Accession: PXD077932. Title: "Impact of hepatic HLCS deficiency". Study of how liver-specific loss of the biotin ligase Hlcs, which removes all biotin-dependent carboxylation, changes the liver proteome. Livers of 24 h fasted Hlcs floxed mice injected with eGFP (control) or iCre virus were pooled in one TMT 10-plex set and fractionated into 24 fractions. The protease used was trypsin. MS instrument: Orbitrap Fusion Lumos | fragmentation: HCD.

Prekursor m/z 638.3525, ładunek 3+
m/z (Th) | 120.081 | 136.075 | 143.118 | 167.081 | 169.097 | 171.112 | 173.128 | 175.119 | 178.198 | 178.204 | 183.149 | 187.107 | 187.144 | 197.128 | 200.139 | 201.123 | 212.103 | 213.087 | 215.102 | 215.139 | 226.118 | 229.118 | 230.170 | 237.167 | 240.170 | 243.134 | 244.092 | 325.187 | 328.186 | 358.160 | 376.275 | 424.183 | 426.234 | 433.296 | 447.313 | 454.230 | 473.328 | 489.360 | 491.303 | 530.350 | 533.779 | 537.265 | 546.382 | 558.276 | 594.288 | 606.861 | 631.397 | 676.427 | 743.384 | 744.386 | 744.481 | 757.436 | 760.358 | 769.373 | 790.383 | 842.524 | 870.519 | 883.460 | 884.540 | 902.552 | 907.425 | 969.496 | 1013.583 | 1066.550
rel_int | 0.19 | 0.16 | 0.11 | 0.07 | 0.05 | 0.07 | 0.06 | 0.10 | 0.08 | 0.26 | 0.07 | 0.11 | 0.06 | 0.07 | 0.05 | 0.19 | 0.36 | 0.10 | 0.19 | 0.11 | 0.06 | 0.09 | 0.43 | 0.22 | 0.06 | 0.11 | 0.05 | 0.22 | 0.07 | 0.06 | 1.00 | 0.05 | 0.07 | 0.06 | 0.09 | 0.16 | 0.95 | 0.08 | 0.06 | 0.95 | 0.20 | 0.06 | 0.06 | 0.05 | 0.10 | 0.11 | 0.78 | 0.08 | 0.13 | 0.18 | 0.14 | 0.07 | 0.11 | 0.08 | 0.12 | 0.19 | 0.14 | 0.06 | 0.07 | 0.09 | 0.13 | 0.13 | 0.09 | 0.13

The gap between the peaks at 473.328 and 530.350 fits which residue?
The two peaks differ by 57.022; this matches glycine (G), residue mass 57.021.

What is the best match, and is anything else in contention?
VDIETPNLEGTLTGPK[TMT6plex]
Conf.: 0.99

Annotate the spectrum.
y1 = 376.275 | y2 = 473.328 | y2(2+) = 237.167 | y3 = 530.350 | y4 = 631.397 | y5 = 744.481 | y7 = 902.552 | b2 = 215.102 | b3 = 328.186 | b5 = 558.276 | b7 = 769.373 | y7-H2O = 884.540 | y8-H2O = 1013.583 | a2 = 187.107 | internal-TL-CO = 187.144 | internal-TL-H2O = 197.128 | internal-DI-CO = 201.123 | internal-PN = 212.103 | internal-TL = 215.139 | internal-DI = 229.118 | internal-IE = 243.134 | internal-PNL = 325.187 | internal-DIE = 358.160 | internal-TPNL = 426.234 | internal-PNLE = 454.230 | intact tag = 230.170

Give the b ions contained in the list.
b2, b3, b5 and b7.

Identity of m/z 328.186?
At m/z 328.186 the ion is b3, which denotes the first 3 residues (VDI), charge 1+.